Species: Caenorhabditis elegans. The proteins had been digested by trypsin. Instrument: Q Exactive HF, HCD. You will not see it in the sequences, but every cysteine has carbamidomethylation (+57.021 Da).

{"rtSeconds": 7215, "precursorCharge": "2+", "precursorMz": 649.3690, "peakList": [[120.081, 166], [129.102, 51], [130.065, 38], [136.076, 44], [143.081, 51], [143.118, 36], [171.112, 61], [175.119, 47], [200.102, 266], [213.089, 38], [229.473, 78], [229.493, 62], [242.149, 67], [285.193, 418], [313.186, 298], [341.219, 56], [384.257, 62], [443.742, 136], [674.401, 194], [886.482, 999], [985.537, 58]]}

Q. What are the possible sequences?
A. AAGLVPDLLICR - near certain, 99%

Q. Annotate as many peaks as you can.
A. 175.119 [y1]; 674.401 [y5]; 886.482 [y7]; 443.742 [y7++]; 985.537 [y8]; 143.081 [b2]; 200.102 [b3]; 313.186 [b4]; 285.193 [a4]; 143.118 [GL-CO internal]; 171.112 [GL internal]; 242.149 [AGL internal]; 341.219 [AGLV internal]

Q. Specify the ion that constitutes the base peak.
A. m/z 886.482 represents y7, namely the last 7 residues (PDLLICR), charge 1+.

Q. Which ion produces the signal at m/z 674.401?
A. The annotation at m/z 674.401 is y5, which stands for the last 5 residues (LLICR), charge 1+.